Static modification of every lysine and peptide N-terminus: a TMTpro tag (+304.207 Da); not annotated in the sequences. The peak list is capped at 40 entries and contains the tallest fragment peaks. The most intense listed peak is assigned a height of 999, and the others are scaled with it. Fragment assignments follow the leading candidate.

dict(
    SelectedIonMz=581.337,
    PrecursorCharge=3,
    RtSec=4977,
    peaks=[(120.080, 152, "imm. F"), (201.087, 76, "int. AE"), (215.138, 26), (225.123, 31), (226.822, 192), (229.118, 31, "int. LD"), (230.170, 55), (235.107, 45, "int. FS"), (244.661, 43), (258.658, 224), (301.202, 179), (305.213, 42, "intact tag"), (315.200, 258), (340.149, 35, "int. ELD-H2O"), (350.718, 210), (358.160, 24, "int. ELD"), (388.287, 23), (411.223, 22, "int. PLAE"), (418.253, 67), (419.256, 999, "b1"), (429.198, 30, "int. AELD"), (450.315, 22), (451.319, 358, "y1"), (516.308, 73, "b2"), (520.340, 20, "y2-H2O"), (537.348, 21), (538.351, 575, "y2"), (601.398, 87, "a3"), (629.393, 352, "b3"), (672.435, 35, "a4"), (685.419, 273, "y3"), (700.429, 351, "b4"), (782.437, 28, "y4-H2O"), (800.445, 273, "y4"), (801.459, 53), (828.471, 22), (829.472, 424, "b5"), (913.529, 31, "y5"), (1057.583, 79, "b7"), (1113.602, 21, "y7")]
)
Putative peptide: NPLAELDFSK
ID confidence: very strong, 99%
PTMs: only the fixed ones | Monoisotopic mass: 1740.9907 Da | Intensity explained: 76% | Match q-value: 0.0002 | From protein: PLD phosphodiesterase domain-containing protein (Bd1257, Q6MNJ6) | Protein positions: 336-345 | Species: Bdellovibrio bacteriovorus | Precursor neutral mass: 1740.989 Da

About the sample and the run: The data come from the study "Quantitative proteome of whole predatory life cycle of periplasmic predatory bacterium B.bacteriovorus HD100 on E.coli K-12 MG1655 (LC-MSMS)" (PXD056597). The sample material stems from Bdellovibrio bacteriovorus HD100. Recorded for this sample: strain: HD100 and K-12 MG1655; material: cell pellet; genotype: wild type; medium: Ca/HEPES buffer. Proteins were subjected to digestion with trypsin. The instrument used was Orbitrap Fusion Lumos.